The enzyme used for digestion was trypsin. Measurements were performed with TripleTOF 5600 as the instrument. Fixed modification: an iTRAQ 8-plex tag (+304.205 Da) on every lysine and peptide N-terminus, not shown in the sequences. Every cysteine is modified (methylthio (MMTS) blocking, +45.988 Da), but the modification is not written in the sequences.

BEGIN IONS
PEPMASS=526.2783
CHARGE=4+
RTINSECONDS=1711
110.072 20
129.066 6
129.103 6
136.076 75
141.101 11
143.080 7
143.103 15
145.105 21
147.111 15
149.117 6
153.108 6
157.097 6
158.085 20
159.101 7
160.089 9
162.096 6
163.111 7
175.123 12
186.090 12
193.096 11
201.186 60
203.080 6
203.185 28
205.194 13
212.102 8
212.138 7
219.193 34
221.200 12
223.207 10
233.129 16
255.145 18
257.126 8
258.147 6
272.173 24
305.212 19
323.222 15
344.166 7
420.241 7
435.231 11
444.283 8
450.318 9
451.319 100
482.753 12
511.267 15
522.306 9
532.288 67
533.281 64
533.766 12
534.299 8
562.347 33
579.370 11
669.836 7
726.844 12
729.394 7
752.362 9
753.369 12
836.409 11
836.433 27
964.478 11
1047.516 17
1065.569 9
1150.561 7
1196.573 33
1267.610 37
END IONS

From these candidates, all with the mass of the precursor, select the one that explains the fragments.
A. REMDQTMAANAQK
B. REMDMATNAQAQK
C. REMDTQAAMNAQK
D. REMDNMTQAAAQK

A: REMDQTMAANAQK.

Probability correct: 0.99
Identified fragments: AAN internal = 257.126, intact tag = 305.212, y1+ = 451.319, b5++ = 482.753, y2-NH3+ = 562.347, y2+ = 579.370, b9++ = 669.836, b10++ = 726.844, b11-H2O++ = 753.369, b4+ = 836.433, b5+ = 964.478, b6-H2O+ = 1047.516, b7+ = 1196.573, b8+ = 1267.610